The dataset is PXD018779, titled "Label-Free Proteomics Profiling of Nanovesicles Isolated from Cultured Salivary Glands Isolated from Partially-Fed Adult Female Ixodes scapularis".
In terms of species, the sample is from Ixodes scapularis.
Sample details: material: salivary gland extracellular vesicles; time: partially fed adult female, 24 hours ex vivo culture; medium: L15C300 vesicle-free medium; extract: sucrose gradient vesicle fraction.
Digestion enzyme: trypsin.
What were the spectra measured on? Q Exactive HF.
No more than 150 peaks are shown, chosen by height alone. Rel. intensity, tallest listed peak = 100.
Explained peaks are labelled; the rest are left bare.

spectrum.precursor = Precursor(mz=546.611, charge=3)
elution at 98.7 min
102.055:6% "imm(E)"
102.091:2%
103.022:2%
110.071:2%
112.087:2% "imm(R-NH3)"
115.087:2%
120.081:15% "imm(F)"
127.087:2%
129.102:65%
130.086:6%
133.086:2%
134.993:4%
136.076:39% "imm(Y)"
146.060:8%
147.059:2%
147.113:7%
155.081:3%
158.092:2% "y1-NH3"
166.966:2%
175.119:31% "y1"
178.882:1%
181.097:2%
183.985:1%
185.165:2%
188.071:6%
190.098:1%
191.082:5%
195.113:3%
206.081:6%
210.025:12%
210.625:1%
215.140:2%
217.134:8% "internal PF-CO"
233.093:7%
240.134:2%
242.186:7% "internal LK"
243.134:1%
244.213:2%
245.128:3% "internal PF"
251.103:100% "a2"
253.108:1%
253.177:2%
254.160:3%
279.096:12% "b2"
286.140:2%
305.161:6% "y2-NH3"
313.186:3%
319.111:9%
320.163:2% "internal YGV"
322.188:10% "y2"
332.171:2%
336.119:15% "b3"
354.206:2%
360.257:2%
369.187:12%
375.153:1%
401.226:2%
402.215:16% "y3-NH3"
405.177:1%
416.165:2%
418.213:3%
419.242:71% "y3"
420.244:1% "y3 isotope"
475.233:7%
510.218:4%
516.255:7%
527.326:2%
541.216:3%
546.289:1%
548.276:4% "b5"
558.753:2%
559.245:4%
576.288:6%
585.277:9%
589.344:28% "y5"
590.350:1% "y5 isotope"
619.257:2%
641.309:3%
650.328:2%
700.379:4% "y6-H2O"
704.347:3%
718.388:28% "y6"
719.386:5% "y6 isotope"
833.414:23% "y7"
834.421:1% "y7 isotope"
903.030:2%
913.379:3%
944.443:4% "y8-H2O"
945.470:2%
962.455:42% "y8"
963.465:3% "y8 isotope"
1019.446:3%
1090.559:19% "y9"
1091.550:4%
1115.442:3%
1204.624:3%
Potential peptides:
1) DYGVLKEDEGIPFR | 0.99
Molecular formula: C74H112N18O24; Bonds covered: 10 of 13; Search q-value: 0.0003; Order not shown by the fragments: D1-Y2, V4-L5, G10-I11